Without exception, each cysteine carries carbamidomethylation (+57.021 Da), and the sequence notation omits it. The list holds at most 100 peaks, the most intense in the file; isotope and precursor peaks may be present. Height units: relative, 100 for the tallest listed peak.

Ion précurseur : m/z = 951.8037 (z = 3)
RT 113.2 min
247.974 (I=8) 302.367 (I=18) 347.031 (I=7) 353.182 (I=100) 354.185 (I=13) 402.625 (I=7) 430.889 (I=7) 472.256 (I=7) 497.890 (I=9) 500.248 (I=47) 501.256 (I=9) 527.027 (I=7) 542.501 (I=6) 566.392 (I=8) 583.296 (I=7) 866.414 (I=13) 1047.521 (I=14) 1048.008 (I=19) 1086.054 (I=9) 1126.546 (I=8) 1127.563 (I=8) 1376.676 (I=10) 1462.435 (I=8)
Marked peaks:
ion	m/z
y4	583.296
y7	866.414
y9	1126.546
y11	1376.676
y17²⁺	1047.521
b3	353.182
b4	500.248
b19-NH3²⁺	1127.563
a4	472.256
b3 iso1	354.185
Candidates, best first: {"(pyro)-QLQFLFPEQSFEIHFIGPECLYK": 0.90}
Molecular formula: C137H193N29O36S
Mass error: +0.3 ppm
Matched intensity: 65%
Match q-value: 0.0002
Organism: Saccharomyces cerevisiae
Stretches of unproven order: Q1-Q3, L5-F6, P7-E12, I13-H14, F15-I16, G17-E19, C20-K23

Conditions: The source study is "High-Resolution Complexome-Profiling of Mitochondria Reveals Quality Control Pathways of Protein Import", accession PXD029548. The sample derives from Saccharomyces cerevisiae. Conditions of this sample: material: isolated mitochondria; extract: digitonin-solubilised protein complexes, blue native gel slice; fraction: gel slice 113. Digestion was done with trypsin. Acquired on Orbitrap Exploris 480.